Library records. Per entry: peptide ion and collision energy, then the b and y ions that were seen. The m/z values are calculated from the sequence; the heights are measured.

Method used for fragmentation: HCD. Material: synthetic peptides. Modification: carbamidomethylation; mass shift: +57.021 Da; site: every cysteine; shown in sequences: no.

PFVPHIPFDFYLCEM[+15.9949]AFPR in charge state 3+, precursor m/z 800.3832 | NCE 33
175.119 / 100 y1
245.128 / 44 b2
272.172 / 41 y2
344.197 / 12 b3
419.240 / 15 y3
490.277 / 24 y4
525.774 / 30 b9++
578.309 / 30 b5
691.393 / 42 b6
766.355 / 14 y6
1050.541 / 16 b9
1197.609 / 40 b10

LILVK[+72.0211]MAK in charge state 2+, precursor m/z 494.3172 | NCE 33
147.113 / 13 y1
218.150 / 7 y2
227.175 / 35 b2
340.259 / 5 b3
349.190 / 24 y3
549.307 / 39 y4
648.375 / 33 y5
761.459 / 100 y6
874.543 / 11 y7

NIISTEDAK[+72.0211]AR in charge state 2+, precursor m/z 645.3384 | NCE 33
175.119 / 36 y1
228.134 / 51 b2
246.156 / 3 y2
341.218 / 11 b3
428.250 / 3 b4
446.272 / 2 y3
517.309 / 19 y4
558.283 / 1 b10++
632.336 / 13 y5
761.379 / 13 y6
862.427 / 21 y7
949.458 / 100 y8
1044.521 / 2 b9
1062.543 / 81 y9
1175.627 / 2 y10

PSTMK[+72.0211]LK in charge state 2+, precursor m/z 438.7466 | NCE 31
147.113 / 17 y1
185.092 / 25 b2
260.197 / 10 y2
286.140 / 5 b3
296.180 / 1 y4++
309.152 / 1 b5++
346.704 / 1 y5++
390.220 / 1 y6++
417.180 / 3 b4
460.313 / 19 y3
591.353 / 16 y4
617.296 / 8 b5
692.401 / 44 y5
730.380 / 1 b6
779.433 / 100 y6